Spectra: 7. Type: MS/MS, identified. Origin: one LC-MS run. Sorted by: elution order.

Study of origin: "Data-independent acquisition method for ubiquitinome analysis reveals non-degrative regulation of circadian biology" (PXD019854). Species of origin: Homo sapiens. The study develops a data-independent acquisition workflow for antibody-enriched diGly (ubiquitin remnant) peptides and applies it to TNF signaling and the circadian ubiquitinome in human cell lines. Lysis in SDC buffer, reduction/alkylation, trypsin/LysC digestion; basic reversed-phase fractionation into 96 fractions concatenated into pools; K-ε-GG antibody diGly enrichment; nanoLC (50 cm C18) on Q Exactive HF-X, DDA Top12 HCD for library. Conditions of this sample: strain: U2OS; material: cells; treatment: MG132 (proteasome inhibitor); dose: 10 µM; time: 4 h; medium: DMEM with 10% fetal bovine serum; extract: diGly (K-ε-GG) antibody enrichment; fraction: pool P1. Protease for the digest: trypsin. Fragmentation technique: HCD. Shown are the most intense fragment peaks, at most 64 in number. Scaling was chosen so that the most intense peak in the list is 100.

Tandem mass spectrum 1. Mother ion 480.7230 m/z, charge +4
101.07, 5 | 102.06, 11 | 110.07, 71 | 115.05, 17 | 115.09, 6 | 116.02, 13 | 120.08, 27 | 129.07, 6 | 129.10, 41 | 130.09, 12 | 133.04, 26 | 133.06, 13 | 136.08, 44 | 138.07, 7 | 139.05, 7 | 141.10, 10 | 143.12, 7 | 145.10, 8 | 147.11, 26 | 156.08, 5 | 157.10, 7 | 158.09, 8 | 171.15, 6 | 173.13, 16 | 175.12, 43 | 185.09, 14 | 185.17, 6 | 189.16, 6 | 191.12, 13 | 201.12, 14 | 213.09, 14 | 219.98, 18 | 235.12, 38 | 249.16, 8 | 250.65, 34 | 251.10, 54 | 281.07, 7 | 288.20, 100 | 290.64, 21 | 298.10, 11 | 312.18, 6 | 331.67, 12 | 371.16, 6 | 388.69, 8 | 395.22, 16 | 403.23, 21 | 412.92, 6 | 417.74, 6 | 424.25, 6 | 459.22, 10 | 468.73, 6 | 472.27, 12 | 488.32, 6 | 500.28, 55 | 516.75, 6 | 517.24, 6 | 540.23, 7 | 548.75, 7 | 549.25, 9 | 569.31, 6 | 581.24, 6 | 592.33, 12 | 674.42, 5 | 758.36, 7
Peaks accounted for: 175.12 y1 +R, 288.20 y2 +L, 403.23 y3 +D, 500.28 y4 +P, 250.65 y4++, 235.12 b2 +HP, 388.69 b6++, 158.09 y1-NH3, 758.36 b6-H2O, 371.16 internal-PSGE, 102.06 immonium E, 110.07 immonium H, 133.04 immonium C(cam)
Top candidate: HPSK[GG]PDPSGEC[Carbamidomethyl]NPDLR - 90%
Mods: a diglycine remnant of ubiquitin on K4 and carbamidomethylation on C11
Monoisotopic mass: 1918.8592 Da
Intensity explained: 41%
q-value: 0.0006
Neutral mass: 1918.863 Da

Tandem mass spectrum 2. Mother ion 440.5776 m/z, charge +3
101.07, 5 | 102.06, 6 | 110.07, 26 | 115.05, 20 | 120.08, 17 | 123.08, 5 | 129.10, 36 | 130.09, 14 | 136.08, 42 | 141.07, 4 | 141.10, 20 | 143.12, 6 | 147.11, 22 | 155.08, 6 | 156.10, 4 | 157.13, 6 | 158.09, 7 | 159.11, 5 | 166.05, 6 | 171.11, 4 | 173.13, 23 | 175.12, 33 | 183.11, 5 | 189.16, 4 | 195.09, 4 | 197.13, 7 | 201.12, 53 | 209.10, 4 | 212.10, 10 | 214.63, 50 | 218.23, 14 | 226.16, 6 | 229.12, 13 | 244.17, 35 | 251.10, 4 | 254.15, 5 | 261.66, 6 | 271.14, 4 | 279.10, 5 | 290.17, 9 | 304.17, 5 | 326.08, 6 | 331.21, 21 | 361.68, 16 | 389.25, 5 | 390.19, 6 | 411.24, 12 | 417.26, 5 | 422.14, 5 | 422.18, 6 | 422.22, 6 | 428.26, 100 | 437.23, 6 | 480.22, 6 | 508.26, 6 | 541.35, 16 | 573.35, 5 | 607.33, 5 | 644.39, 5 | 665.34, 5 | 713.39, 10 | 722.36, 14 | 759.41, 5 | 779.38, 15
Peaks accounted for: 175.12 y1 +R, 331.21 y3 +GV, 428.26 y4 +P, 214.63 y4++, 541.35 y5 +I, 713.39 y7 +GD, 437.23 b3 +K[GG]GH, 508.26 b4 +A, 607.33 b5 +V, 304.17 b5++, 779.38 b7 +GD, 390.19 b7++, 158.09 y1-NH3, 411.24 y4-NH3, 254.15 internal-PGV, 110.07 immonium H
Top candidate: K[GG]GHAVGDIPGVR - 99%
Mods: a diglycine remnant of ubiquitin on K1
Monoisotopic mass: 1318.7106 Da
Intensity explained: 38%
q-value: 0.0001
Neutral mass: 1318.711 Da

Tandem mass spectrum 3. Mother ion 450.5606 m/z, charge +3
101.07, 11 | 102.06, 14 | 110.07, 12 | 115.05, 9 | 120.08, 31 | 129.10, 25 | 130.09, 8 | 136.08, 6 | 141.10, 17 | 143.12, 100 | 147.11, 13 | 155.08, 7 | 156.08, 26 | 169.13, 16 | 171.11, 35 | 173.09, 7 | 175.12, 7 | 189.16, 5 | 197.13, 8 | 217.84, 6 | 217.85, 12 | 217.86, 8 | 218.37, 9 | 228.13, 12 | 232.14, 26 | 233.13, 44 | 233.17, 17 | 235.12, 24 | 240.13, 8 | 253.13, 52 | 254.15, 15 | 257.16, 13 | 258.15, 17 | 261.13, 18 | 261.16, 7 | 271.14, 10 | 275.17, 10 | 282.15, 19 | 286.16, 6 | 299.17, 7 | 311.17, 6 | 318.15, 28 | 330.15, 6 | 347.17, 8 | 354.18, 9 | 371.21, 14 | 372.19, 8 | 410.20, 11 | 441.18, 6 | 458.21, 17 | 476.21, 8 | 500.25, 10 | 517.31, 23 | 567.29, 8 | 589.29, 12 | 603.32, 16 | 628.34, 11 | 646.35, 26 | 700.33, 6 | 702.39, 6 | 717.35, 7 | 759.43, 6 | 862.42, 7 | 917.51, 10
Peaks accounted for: 175.12 y1 +R, 603.32 y4 +GEK[GG], 702.39 y5 +V, 862.42 y6 +C[Carbamidomethyl], 171.11 b2 +GL, 143.12 a2, 102.06 immonium E
Top candidate: GLLGM[Oxidation]C[Carbamidomethyl]VGEK[GG]R - 99%
Mods: oxidation on M5, carbamidomethylation on C6 and a diglycine remnant of ubiquitin on K10
Monoisotopic mass: 1348.6591 Da
Intensity explained: 19%
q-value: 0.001
Neutral mass: 1348.660 Da

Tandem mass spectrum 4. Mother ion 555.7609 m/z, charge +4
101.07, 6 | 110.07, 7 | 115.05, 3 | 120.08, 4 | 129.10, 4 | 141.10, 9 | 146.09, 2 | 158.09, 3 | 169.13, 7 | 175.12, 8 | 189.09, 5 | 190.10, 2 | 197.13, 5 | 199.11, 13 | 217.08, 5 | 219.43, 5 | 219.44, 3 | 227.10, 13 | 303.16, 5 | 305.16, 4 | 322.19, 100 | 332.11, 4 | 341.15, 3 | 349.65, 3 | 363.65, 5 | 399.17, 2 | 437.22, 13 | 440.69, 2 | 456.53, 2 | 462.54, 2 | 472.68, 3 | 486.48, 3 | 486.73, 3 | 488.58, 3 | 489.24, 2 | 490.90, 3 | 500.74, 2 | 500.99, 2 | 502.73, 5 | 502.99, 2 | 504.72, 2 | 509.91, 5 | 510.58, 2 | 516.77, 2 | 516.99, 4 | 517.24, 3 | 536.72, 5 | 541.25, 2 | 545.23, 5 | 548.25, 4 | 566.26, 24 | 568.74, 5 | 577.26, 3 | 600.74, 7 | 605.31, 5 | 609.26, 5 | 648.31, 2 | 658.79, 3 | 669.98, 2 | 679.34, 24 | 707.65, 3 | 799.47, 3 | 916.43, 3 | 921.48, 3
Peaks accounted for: 175.12 y1 +R, 322.19 y2 +F, 437.22 y3 +D, 566.26 y4 +E, 679.34 y5 +L, 921.48 y6 +K[GG], 707.65 y16+++, 197.13 b2 +VP, 158.09 y1-NH3, 305.16 y2-NH3, 548.25 y4-H2O, 169.13 a2, 199.11 internal-PE-CO, 227.10 internal-PE, 341.15 internal-PEN, 101.07 immonium Q, 110.07 immonium H, 120.08 immonium F
Top candidate: VPENTM[Oxidation]HAM[Oxidation]QQK[GG]LEDFR - 99%
Mods: oxidation on M6, oxidation on M9 and a diglycine remnant of ubiquitin on K12
Monoisotopic mass: 2219.0099 Da
Intensity explained: 61%
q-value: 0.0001
Neutral mass: 2219.014 Da

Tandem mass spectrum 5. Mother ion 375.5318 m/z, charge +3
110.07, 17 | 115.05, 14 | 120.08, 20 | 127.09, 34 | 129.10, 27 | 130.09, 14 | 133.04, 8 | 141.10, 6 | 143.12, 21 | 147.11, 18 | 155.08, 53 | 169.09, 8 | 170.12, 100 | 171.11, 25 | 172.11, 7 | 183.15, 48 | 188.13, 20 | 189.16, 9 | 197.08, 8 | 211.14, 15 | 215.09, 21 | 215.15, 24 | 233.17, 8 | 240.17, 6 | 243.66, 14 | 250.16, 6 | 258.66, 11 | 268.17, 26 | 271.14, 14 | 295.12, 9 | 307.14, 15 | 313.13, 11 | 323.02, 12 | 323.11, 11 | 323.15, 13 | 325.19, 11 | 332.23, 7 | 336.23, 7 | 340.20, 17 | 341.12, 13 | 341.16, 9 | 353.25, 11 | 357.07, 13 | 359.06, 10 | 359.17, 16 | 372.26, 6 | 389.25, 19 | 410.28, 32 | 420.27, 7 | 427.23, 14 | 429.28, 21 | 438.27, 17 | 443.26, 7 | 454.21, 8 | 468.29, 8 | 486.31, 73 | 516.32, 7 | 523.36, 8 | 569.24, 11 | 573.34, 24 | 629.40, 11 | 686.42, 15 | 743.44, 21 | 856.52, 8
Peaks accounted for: 147.11 y1 +K, 307.14 y2 +C[Carbamidomethyl], 454.21 y3 +F, 569.24 y4 +D, 443.26 b3 +SK[GG]L, 129.10 y1-H2O, 130.09 y1-NH3, 120.08 immonium F, 133.04 immonium C(cam)
Top candidate: SK[GG]LLDFC[Carbamidomethyl]K - 90%
Mods: a diglycine remnant of ubiquitin on K2 and carbamidomethylation on C7
Monoisotopic mass: 1123.5696 Da
Intensity explained: 12%
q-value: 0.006
Neutral mass: 1123.574 Da

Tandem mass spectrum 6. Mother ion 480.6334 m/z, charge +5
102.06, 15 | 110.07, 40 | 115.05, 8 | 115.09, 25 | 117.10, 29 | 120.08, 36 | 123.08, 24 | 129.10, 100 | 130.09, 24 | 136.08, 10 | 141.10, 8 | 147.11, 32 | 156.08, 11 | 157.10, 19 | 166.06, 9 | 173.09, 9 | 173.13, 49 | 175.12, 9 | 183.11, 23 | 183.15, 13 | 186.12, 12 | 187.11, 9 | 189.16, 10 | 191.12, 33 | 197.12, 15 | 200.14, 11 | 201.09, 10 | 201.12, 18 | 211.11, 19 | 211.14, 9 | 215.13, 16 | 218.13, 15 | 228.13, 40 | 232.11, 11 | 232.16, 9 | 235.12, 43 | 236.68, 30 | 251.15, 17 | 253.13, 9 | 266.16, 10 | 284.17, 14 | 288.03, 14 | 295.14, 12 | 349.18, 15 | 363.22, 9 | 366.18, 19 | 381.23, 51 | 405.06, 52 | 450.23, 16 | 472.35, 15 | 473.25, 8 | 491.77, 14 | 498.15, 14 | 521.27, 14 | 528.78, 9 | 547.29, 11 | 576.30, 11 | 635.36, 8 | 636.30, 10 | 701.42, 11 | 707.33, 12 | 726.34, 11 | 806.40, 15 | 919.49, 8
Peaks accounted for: 147.11 y1 +K, 284.17 y2 +H, 381.23 y3 +P, 191.12 y3++, 726.34 y6 +ETD, 228.13 b2 +VQ, 129.10 y1-H2O, 130.09 y1-NH3, 266.16 y2-H2O, 363.22 y3-H2O, 211.11 b2-NH3, 200.14 a2, 102.06 immonium E, 110.07 immonium H, 120.08 immonium F
Top candidate: VQVSLDEHFSK[GG]M[Oxidation]AAETDPHK - 90%
Mods: a diglycine remnant of ubiquitin on K11 and oxidation on M12
Monoisotopic mass: 2398.1223 Da
Intensity explained: 37%
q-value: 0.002
Neutral mass: 2398.131 Da
Likely interfering peptide: GVEVHIVADATSSR, charge 3, m/z 480.92; its peaks: 157.10 b2, 175.12 y1, 349.18 y3, 450.23 y4, 521.27 y5, 635.36 b6, 636.30 y6, 707.33 y7, 806.40 y8, 919.49 y9

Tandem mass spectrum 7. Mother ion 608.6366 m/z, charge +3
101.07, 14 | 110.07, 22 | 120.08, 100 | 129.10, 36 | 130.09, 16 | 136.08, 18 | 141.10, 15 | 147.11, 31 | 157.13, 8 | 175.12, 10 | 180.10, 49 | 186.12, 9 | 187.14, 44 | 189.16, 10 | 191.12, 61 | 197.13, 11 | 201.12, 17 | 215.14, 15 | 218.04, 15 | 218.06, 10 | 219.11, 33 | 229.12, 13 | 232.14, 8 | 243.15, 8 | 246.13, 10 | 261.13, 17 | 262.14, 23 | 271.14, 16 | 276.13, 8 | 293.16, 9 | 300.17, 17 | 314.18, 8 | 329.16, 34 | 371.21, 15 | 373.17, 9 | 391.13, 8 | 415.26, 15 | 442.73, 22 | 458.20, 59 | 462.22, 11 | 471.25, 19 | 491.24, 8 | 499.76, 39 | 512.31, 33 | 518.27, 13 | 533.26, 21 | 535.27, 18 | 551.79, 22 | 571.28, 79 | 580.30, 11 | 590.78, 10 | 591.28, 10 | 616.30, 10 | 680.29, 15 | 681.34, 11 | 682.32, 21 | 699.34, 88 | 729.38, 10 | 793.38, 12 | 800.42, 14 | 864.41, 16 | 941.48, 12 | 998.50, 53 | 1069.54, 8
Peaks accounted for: 147.11 y1 +K, 262.14 y2 +D, 462.22 y4 +AE, 533.26 y5 +A, 680.29 y6 +M[Oxidation], 793.38 y7 +L, 864.41 y8 +A, 261.13 b2 +IM[Oxidation], 129.10 y1-H2O, 130.09 y1-NH3, 373.17 y3-H2O, 616.30 y6-CH4SO, 729.38 y7-CH4SO, 800.42 y8-CH4SO, 197.13 b2-CH4SO, 101.07 immonium Q
Top candidate: IM[Oxidation]DQTLK[GG]ALM[Oxidation]AAEDK - 90%
Mods: oxidation on M2, a diglycine remnant of ubiquitin on K7 and oxidation on M10
Monoisotopic mass: 1822.8805 Da
Intensity explained: 19%
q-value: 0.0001
Neutral mass: 1822.888 Da